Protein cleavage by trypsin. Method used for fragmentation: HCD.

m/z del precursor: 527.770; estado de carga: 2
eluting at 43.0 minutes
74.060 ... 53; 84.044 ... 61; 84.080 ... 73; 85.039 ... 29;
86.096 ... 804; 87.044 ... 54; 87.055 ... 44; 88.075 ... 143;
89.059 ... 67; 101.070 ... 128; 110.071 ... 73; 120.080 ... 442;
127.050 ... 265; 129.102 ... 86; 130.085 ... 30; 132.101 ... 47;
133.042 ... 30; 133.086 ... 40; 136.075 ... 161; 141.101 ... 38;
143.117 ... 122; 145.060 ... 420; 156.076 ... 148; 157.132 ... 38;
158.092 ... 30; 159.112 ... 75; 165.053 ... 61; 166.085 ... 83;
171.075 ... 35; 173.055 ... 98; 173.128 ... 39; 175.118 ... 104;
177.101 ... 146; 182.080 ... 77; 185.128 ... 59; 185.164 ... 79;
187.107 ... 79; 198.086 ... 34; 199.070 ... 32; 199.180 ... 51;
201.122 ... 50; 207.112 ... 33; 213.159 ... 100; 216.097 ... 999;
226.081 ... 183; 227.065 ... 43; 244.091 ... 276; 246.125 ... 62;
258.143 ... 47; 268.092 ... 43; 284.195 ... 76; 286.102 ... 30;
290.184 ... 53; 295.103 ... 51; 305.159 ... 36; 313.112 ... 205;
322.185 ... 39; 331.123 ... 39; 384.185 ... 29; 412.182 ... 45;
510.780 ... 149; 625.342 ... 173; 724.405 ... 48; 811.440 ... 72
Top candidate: (cam)-DASVVGFFR
Estimated probability: 80%
Other candidates: D(cam)ASVVGFFR [5%]
Measured neutral mass: 1053.525 Da
Identified fragments for the leading candidate:
120.080,F immonium
145.060,a1+
158.092,y1-NH3+
159.112,int(SV-CO)
173.055,b1+
175.118,y1+
187.107,int(SV)
216.097,a2+
226.081,b2-H2O+
244.091,b2+
258.143,int(ASV)
305.159,y2-NH3+
313.112,b3-H2O+
322.185,y2+
331.123,b3+
412.182,b4-H2O+
625.342,y5+
724.405,y6+
811.440,y7+